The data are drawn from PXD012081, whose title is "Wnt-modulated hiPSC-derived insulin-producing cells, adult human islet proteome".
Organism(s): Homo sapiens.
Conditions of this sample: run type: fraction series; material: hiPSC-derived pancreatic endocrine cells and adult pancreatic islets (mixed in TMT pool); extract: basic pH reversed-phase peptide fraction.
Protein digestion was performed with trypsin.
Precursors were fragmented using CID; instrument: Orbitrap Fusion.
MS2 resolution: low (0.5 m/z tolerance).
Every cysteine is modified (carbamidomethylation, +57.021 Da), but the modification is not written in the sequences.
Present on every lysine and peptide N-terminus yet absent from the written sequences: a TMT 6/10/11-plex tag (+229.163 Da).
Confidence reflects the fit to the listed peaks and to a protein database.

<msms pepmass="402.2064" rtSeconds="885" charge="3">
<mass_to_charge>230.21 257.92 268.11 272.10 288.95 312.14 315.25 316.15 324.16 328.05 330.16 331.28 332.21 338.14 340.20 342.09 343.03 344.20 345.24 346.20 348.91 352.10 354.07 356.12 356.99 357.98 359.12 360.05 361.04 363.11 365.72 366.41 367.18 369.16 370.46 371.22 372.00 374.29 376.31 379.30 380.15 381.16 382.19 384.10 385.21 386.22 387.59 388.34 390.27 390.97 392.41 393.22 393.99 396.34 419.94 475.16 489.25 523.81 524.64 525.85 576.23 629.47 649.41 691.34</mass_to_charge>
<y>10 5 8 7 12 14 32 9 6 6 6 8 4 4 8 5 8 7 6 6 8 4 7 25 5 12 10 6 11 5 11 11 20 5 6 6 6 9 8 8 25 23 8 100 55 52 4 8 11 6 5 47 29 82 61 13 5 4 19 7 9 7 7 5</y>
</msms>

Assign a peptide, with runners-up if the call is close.
HFDTYHR, strong

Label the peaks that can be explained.
y4²⁺	288.95
y2	312.14
b3²⁺	315.25
b4²⁺	365.72
b1	367.18
p-H2O³⁺	396.34
y6²⁺	419.94
y3	475.16
y4	576.23
y5	691.34

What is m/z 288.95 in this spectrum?
That peak, m/z 288.95, is y4²⁺: the last 4 residues (TYHR), charge 2+.

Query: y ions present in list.
y2, y3, y4, y5 and y6.

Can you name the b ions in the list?
b1, b3 and b4.